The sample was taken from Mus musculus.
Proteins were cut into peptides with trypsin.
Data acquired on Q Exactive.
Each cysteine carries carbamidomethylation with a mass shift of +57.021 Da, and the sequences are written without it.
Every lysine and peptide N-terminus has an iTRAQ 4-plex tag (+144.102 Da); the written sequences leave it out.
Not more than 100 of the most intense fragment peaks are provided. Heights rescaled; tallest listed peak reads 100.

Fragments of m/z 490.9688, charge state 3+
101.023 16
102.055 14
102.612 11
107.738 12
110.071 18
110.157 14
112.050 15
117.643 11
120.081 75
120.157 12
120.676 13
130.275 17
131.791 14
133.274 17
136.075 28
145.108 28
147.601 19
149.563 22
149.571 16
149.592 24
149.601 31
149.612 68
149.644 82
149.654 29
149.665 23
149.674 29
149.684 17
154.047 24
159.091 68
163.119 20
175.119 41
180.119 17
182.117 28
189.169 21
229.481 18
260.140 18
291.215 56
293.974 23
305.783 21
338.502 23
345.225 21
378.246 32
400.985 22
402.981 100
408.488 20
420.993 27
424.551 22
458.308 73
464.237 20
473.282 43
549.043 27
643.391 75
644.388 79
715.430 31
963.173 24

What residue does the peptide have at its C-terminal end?
Arginine, i.e. R.

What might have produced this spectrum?
* IASGLGLAWIIGR, 99%

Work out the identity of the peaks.
175.12 → y1
345.23 → y3
458.31 → y4
644.39 → y5
715.43 → y6
473.28 → b4
643.39 → b6
159.09 → imm W
145.11 → whole tag

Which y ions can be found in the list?
y1, y3, y4, y5 and y6.

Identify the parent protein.
Glutathione S-transferase 3, mitochondrial (Mgst3, Q9CPU4), residues 85 to 97.

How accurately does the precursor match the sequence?
Theoretical m/z = 490.9686, thus error = +0.4 ppm.

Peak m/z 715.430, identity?
The peak at m/z 715.430 belongs to y6, i.e. the last 6 residues (AWIIGR), charge 1+.